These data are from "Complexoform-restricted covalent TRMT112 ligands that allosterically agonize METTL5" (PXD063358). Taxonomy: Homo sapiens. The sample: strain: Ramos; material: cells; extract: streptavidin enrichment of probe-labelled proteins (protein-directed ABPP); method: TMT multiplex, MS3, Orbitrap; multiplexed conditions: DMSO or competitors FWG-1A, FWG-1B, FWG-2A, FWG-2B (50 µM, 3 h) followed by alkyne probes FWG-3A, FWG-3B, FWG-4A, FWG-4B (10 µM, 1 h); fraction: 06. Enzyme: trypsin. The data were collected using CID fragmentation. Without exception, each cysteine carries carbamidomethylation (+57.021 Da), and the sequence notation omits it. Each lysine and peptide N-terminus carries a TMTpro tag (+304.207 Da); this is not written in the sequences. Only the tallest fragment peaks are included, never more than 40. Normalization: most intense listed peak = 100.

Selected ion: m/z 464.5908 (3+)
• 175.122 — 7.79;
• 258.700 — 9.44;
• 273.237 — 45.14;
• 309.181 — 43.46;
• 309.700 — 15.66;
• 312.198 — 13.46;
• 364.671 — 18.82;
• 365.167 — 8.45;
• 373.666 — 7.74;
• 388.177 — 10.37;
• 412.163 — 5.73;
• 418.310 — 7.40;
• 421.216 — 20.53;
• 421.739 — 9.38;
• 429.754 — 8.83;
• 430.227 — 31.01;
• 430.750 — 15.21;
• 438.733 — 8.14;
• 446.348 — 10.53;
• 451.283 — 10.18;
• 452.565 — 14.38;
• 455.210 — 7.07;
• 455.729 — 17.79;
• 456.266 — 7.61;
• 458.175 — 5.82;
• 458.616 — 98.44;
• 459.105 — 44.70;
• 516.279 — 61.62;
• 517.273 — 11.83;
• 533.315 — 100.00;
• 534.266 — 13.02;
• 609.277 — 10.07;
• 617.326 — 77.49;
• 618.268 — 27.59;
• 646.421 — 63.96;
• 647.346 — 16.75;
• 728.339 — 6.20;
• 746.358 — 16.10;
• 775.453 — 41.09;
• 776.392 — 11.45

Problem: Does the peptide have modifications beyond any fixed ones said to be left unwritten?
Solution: No reportable modification.

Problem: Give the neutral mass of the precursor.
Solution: (m/z − 1.00728) × 3 = 1390.751 Da.

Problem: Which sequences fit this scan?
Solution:
  LDIETGFHR	firm, 99%

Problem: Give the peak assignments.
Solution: 175.122: y(1), 364.671: y(6)-H2O²⁺, 365.167: y(6)-NH3²⁺, 418.310: b(1), 421.216: y(7)-H2O²⁺, 430.227: y(7)²⁺, 516.279: y(4), 533.315: b(2), 617.326: y(5), 646.421: b(3), 728.339: y(6)-H2O, 746.358: y(6), 775.453: b(4)

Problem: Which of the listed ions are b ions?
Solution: b1, b2, b3 and b4.